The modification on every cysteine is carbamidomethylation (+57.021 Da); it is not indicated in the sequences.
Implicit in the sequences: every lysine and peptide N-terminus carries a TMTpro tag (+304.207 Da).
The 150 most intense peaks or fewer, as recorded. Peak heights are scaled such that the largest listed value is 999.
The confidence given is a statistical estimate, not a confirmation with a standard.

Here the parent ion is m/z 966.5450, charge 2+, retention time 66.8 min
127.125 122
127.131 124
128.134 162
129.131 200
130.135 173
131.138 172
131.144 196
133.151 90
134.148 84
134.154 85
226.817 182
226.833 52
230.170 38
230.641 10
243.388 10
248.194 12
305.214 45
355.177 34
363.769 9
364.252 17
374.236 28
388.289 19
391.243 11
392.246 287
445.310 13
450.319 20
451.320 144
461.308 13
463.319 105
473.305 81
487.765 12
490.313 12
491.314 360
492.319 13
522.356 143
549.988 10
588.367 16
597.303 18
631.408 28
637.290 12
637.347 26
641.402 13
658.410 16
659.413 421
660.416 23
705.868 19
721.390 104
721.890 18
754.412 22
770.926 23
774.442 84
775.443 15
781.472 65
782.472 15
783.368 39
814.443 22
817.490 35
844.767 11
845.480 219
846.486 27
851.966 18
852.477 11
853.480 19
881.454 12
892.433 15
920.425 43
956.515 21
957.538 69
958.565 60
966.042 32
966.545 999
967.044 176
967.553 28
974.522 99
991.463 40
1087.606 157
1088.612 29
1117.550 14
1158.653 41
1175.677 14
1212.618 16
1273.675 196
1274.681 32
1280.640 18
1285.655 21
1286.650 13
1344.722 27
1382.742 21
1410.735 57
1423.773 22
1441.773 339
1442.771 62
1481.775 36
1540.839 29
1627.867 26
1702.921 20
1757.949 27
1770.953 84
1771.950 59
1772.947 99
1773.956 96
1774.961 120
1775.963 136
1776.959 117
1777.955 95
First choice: SVPAWLEADHAK
ID confidence: 99%
Formula: C76[13C]14H140N18[15N]4O24
Calculated monoisotopic mass: 1931.0762 Da
Precursor mass error: -0.4 ppm
Matched intensity: 72%
Cleavages seen: 11 of 11
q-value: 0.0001
Source protein: Small ribosomal subunit protein uS4A (rpsD1, Q6MJ35)
Position in protein: 168-179
Neutral mass: 1931.075 Da
Stretches of unproven order: none
Identified fragments: tag reporter = 127.125, tag reporter = 127.131, tag reporter = 128.134, tag reporter = 129.131, tag reporter = 130.135, tag reporter = 131.138, tag reporter = 131.144, tag reporter = 133.151, tag reporter = 134.148, tag reporter = 134.154, intact tag = 305.214, int(PAW) = 355.177, a1 = 364.252, b1 = 392.246, y1 = 451.320, a2 = 463.319, b2-H2O = 473.305, y6(2+) = 487.765, b2 = 491.314, b2+i = 492.319, y2 = 522.356, b3 = 588.367, int(PAWLE) = 597.303, y8(2+) = 637.347, y3-H2O = 641.402, b10(2+) = 705.868, y10(2+) = 721.390, y10(2+)+i = 721.890, y11(2+) = 770.926, y4 = 774.442, y4+i = 775.443, a5 = 817.490, b5 = 845.480, b5+i = 846.486, y6-H2O = 956.515, precursor-H2O(2+) = 957.538, b6 = 958.565, precursor(2+) = 966.545, precursor(2+)+i = 967.044, precursor(2+)+2i = 967.553, y6 = 974.522, b7 = 1087.606, b7+i = 1088.612, b8 = 1158.653, b9 = 1273.675, b9+i = 1274.681, y9 = 1344.722, a10 = 1382.742, b10 = 1410.735, y10-H2O = 1423.773, y10 = 1441.773, y10+i = 1442.771, b11 = 1481.775, y11 = 1540.839

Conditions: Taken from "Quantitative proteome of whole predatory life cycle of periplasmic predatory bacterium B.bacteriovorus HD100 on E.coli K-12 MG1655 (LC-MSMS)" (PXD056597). The sample comes from Bdellovibrio bacteriovorus HD100. Conditions of this sample: strain: HD100 and K-12 MG1655; material: cell pellet; genotype: wild type; medium: Ca/HEPES buffer. For digestion, trypsin was used. The spectra were recorded on Orbitrap Fusion Lumos.